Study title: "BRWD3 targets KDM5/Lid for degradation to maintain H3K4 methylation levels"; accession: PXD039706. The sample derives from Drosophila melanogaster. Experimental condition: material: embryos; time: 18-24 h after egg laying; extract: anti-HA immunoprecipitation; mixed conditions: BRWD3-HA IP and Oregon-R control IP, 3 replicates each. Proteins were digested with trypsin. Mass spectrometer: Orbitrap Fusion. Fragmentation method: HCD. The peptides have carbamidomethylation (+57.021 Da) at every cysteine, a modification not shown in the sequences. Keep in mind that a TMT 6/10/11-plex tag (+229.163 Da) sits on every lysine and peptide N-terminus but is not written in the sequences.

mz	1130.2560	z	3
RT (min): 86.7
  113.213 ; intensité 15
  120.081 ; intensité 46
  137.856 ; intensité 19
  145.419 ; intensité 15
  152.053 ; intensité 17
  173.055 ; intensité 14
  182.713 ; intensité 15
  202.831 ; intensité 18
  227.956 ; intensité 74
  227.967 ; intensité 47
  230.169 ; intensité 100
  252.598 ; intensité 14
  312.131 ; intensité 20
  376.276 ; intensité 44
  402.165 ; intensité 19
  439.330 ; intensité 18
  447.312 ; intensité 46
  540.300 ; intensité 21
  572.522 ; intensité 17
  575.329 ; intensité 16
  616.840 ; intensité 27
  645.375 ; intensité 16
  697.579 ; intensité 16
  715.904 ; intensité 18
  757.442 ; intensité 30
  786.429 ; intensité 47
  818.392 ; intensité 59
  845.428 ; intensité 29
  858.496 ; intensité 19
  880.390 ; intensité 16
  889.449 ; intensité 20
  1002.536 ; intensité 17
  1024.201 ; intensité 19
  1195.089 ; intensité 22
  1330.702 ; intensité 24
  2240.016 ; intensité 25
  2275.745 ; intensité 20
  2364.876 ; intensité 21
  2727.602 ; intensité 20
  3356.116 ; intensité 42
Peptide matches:
- FYYDGKPLELSEETEEAATFYAK [probable, 90%]
Modifications: only the fixed ones | Elemental formula: C149[13C]12H237N28[15N]3O48 | Share of listed intensity explained: 42% | Cleavages seen: 9 of 22 | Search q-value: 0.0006 | Precursor neutral mass: 3387.746 Da | Order not fixed by the main ion series: F1-Y2, Y3-D4, G5-K6, P7-E9, L10-E16, F20-Y21
Peak identities: 120.081 F immonium, 230.169 whole tag, 376.276 y1, 447.312 y2, 540.300 b2, 616.840 b6^2, 757.442 y4, 786.429 b9^2, 818.392 b4, 858.496 y5, 1195.089 b16^2